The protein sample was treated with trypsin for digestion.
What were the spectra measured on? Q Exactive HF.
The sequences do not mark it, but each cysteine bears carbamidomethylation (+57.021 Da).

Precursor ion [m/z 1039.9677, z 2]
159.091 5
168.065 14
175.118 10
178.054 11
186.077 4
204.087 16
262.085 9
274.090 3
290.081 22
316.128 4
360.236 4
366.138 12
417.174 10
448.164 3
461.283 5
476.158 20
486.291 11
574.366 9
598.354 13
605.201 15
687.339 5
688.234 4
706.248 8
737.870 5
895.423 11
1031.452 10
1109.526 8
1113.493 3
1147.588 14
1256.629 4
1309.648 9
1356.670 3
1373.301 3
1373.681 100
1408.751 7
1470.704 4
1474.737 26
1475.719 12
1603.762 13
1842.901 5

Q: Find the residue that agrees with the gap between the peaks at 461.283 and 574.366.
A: With a residue mass of 113.084, leucine or isoleucine (L/I) matches the gap of 113.083.

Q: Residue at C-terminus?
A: Arginine [R].

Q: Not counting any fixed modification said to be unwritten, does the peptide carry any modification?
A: Negative.

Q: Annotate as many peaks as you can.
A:
159.091,Imm-W
175.118,y1
262.085,a2
290.081,b2
316.128,internal EW
360.236,y3
417.174,internal WET
448.164,a3
461.283,y4
476.158,b3
574.366,y5
605.201,b4
687.339,y12 2+
688.234,b5-H2O
706.248,b5
737.870,y13 2+
895.423,y15 2+
1031.452,parent-NH3 2+
1147.588,y10
1356.670,y12-NH3
1373.681,y12
1474.737,y13
1603.762,y14

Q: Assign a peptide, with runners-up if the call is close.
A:
1) CEWETPEGCEQVLTGKR | firm, 99%

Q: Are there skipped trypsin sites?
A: Missed after K16; count 1.

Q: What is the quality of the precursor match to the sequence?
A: Calculated m/z: 1039.9671; error: +0.5 ppm.